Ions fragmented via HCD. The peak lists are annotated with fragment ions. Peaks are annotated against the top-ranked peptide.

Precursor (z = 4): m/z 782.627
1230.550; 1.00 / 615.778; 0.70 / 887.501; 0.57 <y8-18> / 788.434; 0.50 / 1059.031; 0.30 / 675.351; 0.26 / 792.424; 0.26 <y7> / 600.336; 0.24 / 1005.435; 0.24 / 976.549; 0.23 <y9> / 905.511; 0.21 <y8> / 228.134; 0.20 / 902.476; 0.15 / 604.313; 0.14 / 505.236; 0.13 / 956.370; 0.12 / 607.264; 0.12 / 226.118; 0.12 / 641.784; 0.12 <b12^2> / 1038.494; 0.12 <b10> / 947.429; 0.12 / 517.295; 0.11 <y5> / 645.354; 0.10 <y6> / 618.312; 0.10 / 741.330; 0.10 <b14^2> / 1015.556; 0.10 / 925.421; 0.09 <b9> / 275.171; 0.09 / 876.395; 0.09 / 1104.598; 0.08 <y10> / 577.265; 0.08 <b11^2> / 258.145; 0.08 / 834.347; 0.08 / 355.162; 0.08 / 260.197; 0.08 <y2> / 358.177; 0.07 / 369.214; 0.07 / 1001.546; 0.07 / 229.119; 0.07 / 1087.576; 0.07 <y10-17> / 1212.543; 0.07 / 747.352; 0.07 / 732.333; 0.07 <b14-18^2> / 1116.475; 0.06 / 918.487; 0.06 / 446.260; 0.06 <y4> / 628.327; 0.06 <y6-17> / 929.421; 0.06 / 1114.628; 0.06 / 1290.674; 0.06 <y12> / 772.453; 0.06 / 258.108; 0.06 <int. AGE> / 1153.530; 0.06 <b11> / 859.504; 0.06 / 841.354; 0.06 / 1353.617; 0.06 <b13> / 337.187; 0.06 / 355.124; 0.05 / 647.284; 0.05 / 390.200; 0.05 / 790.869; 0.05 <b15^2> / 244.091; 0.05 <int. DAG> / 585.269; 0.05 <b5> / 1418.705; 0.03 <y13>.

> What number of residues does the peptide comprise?
It has 29 residues.

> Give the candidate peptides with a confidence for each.
#1 QANRDPDAGIDEAQVEQDAQALFQAGELK (confidence 99%)